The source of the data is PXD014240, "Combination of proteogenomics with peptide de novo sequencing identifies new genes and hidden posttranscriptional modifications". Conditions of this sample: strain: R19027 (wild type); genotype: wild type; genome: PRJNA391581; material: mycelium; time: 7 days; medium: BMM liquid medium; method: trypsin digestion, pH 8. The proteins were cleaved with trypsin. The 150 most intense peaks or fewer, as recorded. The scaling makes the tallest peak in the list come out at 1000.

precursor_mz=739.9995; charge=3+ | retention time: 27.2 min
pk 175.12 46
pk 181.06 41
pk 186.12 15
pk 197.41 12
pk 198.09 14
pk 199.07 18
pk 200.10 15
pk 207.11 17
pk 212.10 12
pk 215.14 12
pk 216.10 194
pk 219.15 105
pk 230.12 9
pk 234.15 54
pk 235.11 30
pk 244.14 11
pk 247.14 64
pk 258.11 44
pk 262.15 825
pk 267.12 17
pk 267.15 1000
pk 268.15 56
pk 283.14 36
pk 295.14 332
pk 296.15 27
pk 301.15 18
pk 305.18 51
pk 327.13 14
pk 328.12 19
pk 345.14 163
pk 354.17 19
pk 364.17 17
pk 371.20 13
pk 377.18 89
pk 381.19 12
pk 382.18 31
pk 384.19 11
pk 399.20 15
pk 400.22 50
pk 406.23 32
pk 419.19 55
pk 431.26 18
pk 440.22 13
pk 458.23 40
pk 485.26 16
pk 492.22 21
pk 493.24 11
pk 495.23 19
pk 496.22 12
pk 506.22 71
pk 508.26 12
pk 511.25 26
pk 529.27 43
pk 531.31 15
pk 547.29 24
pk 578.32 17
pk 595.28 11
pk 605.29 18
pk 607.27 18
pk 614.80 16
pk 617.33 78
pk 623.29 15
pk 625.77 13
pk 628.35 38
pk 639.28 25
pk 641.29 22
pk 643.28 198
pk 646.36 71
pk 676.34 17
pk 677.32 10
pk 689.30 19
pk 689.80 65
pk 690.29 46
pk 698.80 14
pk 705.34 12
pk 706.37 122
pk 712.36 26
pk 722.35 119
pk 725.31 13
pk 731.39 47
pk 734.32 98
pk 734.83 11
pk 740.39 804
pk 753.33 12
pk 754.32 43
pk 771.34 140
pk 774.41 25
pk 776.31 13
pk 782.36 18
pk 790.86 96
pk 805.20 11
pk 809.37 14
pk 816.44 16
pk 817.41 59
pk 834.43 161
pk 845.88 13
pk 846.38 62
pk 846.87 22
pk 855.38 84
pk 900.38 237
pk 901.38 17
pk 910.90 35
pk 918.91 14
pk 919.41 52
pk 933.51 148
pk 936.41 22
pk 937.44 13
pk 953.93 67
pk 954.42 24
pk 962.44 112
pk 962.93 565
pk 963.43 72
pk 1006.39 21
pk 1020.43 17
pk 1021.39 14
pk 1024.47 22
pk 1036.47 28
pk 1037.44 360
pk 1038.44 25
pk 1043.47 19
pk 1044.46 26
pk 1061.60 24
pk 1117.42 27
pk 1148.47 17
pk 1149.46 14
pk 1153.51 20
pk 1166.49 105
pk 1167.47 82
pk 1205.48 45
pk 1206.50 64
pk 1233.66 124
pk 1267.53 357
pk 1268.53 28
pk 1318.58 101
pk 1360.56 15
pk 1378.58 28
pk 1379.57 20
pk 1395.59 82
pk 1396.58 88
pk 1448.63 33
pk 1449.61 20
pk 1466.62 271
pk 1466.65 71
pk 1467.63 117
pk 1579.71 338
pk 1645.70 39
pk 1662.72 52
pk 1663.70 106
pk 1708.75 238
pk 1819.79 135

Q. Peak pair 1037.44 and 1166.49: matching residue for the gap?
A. The distance between the peaks is 129.05, which fits the residue mass of glutamate (E), 129.04.

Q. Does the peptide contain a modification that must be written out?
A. No, none to report.

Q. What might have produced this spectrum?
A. FFSQELAQTEHEQHEDSR (firm)

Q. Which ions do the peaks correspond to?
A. a_2 267.15 | y_2 262.15 | y_8 1037.44 | y_10 1267.53 | y_13 1579.71 | b_2 295.14 | y_12 1466.62 | y_14 1708.75 | y_7 900.38 | y_5 643.28 | internal-SQ 216.10 | internal-SQE 345.14 | y_6 771.34 | y_15-NH3 1819.79 | y_12 isotope 1467.63 | y_16 2+ 962.44 | y_9 1166.49 | precursor-NH3 3+ 734.32 | y_3 377.18 | y_11 1395.59 | y_4 506.22 | y_16-NH3 2+ 953.93 | y_11-NH3 2+ 689.80 | a_2 isotope 268.15 | y_1 175.12 | internal-QE 258.11 | y_6-NH3 754.32 | internal-AQT-H2O 283.14 | y_12-H2O 1448.63 | b_3 382.18 | internal-FS 235.11 | y_10 isotope 1268.53 | y_11-NH3 1378.58 | b_2 isotope 296.15 | y_8 isotope 1038.44 | b_5 639.28 | y_16-NH3 2+ isotope 954.42 | b_4-H2O 492.22 | y_11-NH3 isotope 1379.57 | y_11-H2O 2+ 689.30 | internal-AQT 301.15 | b_3-H2O 364.17 | y_7 isotope 901.38 | y_8-NH3 1020.43 | y_9-H2O 1148.47 | internal-FS-CO 207.11 | internal-AQ 200.10 | y_15 2+ 918.91 | internal-SQ-H2O 198.09 | y_9-NH3 1149.46 | y_14-H2O 2+ 845.88 | y_12-NH3 2+ 725.31 | y_6-H2O 753.33 | internal-QT-H2O 212.10 | internal-QTEH 496.22 | internal-QT 230.12